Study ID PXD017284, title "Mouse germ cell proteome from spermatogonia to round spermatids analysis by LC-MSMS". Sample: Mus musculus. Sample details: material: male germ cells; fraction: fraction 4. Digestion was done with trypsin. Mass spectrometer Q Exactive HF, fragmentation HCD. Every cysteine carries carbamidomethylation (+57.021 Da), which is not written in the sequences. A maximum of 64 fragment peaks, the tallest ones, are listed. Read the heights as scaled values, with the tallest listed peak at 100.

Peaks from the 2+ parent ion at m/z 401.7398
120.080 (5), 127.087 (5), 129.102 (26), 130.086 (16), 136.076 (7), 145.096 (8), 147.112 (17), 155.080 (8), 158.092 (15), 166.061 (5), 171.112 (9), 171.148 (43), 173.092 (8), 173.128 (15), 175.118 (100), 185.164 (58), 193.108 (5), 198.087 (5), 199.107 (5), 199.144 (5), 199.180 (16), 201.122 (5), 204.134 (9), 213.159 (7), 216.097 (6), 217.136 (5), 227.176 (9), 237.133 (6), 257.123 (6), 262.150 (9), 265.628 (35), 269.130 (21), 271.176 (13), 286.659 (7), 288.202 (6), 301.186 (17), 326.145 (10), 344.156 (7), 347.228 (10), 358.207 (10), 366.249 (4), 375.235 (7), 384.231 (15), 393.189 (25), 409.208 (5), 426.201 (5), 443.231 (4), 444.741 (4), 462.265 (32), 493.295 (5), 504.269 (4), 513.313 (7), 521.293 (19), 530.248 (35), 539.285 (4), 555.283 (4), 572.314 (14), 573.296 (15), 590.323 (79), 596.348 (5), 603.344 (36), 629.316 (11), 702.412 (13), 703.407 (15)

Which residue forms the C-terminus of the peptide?
That is arginine (R).

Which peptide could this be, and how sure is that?
VIQSSLR (0.99)

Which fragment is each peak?
175.118: y1 | 288.202: y2 | 375.235: y3 | 462.265: y4 | 590.323: y5 | 703.407: y6 | 213.159: b2 | 158.092: y1-NH3 | 271.176: y2-NH3 | 358.207: y3-NH3 | 572.314: y5-H2O | 573.296: y5-NH3 | 286.659: y5-H2O++ | 185.164: a2 | 173.128: int SL-CO | 198.087: int QS-H2O | 201.122: int SL | 216.097: int QS

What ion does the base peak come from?
Peak at m/z 175.118, assigned y1: the last residue (R), charge 1+.

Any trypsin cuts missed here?
No.

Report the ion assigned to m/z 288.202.
m/z 288.202, ion y2, the last 2 residues (LR), charge 1+.